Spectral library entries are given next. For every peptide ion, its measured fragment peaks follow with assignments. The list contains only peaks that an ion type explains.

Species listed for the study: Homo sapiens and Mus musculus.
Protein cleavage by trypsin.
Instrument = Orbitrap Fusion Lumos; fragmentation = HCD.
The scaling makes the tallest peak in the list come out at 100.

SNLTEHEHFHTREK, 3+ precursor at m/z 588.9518
174.088	6	a2
184.072	3	b2-H2O
185.056	17	b2-NH3
202.082	100	b2
215.139	3	internal LT
267.109	10	internal EH
285.133	3	internal HF
287.172	4	a3
315.167	15	b3
335.685	5	y5++
368.156	7	internal TEH
399.189	5	b4-NH3
409.219	6	y6++
477.749	6	y7++
497.197	5	internal TEHE
533.263	4	y8-H2O++
533.304	17	y4
542.269	6	y8++
582.947	5	parent-H2O+++
583.276	21	parent-NH3+++
610.798	26	y9++
666.315	12	y10-H2O++
666.816	12	y10-H2O++ M+1
670.362	21	y5
675.321	31	y10++
716.836	10	y11-H2O++
717.337	11	y11-NH3++
725.844	83	y11++
773.379	9	y12-H2O++
782.385	48	y12++
811.360	4	b7
817.428	17	y6
931.384	4	b8-NH3
948.411	6	b8
954.488	17	y7
1083.536	7	y8
Conf.: 99%

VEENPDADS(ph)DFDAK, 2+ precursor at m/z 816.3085
147.113	5	y1
200.139	2	y2-H2O
201.123	42	a2
213.087	5	internal PD
216.098	5	internal EN-CO
218.150	16	y2
226.082	12	internal EN-H2O
229.118	60	b2
241.082	5	internal EE-H2O
244.093	10	internal EN
259.093	6	internal EE
284.124	4	internal PDA
315.167	2	y3-H2O
327.130	3	internal NPD
333.177	7	y3
355.125	8	internal EEN-H2O
358.161	21	b3
373.136	8	internal EEN
399.151	6	internal PDAD
444.209	4	a4
454.194	2	b4-H2O
455.178	2	b4-NH3
472.204	11	b4
480.246	12	y4
531.723	18	y10-H3PO4++
571.710	4	y10-H2O++
580.711	25	y10++
595.272	5	y5
637.732	2	y11++
664.294	9	y6-H3PO4
667.256	3	b6-NH3
681.178	2	internal PDADS(ph)D
762.272	8	y6
779.320	20	y7-H3PO4
850.357	24	y8-H3PO4
877.297	7	y7
948.334	14	y8
965.383	14	y9-H3PO4
1062.436	100	y10-H3PO4
1142.403	7	y10-H2O
1160.413	54	y10
1176.478	12	y11-H3PO4
1256.443	3	y11-H2O
1274.453	7	y11
1305.518	12	y12-H3PO4
1385.484	8	y12-H2O
1403.498	5	y12
1434.560	2	y13-H3PO4
Conf.: 99%

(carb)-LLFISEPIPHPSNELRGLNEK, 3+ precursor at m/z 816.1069
147.113	8	y1
157.097	35	b1
183.149	10	internal PI-CO
201.124	4	internal IS
207.124	7	internal PH-CO
211.144	5	internal PI
217.082	3	internal SE
233.165	17	internal LF-CO
235.119	23	internal PH
242.186	7	a2
261.160	12	internal LF
270.182	100	b2
314.135	6	internal SEP
374.244	7	internal LFI
389.255	6	a3
417.250	61	b3
427.219	5	internal ISEP
445.255	4	internal PIPH
530.334	12	b4
599.354	3	b5-H2O
628.833	12	y11++
697.363	5	y12++
737.379	6	y13-NH3++
745.889	76	y13++
829.490	5	y7
842.445	6	y15-NH3++
850.957	54	y15++
851.459	78	y15++ M+1
906.473	13	y16-H2O++
906.975	17	y16-H2O++ M+1
915.476	6	y16++
940.523	9	y8-H2O
949.984	3	y17-H2O++
950.491	5	y17-H2O++ M+1
958.994	77	y17++
959.495	100	y17++ M+1
1006.536	4	y18-H2O++
1007.029	6	y18-NH3++
1015.536	43	y18++
1016.037	61	y18++ M+1
1080.565	5	y19-NH3++
1089.066	33	y19++
1145.617	6	y20++
1146.113	10	y20++ M+1
1159.598	4	y10
1239.638	5	y11-NH3
1256.658	57	y11
1393.718	6	y12
1490.769	36	y13
Conf.: 90%

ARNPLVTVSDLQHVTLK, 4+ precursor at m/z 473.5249
147.113	8	y1
159.113	1	internal VS-CO
173.129	51	internal VT-CO
183.113	5	internal VT-H2O
187.108	2	internal VS
201.123	18	internal VT
203.066	2	internal SD
211.119	3	b2-NH3
220.124	3	b4++
228.146	4	b2
237.135	2	internal HV
242.150	2	internal LQ
260.197	5	y2
276.667	3	b5++
288.156	2	internal TVS
302.135	2	internal VSD
314.194	4	a3
316.151	2	internal SDL
317.687	2	b6-NH3++
325.163	1	b3-NH3
326.201	2	b6++
342.189	100	b3
361.245	10	y3
376.725	2	b7++
379.209	1	internal LQH
403.182	2	internal TVSD
419.761	5	y7++
439.242	7	b4
444.209	2	internal SDLQ
451.267	1	internal HVTL
460.313	6	y4
469.273	2	parent-NH3++++
477.275	5	y8++
494.235	1	internal DLQH
511.786	1	y9-H2O++
520.791	31	y9++
524.331	13	a5
535.298	1	b5-NH3
552.325	51	b5
561.314	1	y10-H2O++
570.325	12	y10++
597.372	15	y5
611.843	2	y11-H2O++
620.848	17	y11++
623.398	7	a6
651.393	15	b6
661.377	2	y12-H2O++
661.879	3	y12-H2O++ M+1
670.383	9	y12++
708.408	4	y6-NH3
725.430	9	y6
734.430	4	b7-H2O
752.440	4	b7
838.513	8	y7
953.539	9	y8
1022.562	2	y9-H2O
1040.572	43	y9
1139.640	7	y10
1240.689	2	y11
Conf.: 99%

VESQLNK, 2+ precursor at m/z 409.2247
147.113	7	y1
198.087	1	internal SQ-H2O
201.124	78	a2
216.098	25	internal SQ
228.135	2	internal LN
229.119	31	b2
242.151	2	internal QL
243.146	3	y2-H2O
244.130	5	y2-NH3
261.156	37	y2
311.172	1	internal SQL-H2O
316.150	1	b3
327.130	10	internal ESQ-H2O
329.182	9	internal SQL
345.141	7	internal ESQ
356.230	1	y3-H2O
357.214	3	y3-NH3
374.240	28	y3
400.219	2	parent-H2O++
426.199	3	b4-H2O
427.182	1	b4-NH3
443.226	3	internal SQLN
444.210	3	b4
458.226	3	internal ESQL
484.288	2	y4-H2O
485.273	7	y4-NH3
502.299	5	y4
571.320	3	y5-H2O
572.305	5	y5-NH3
589.331	100	y5
700.363	22	y6-H2O
718.373	67	y6
Conf.: 99%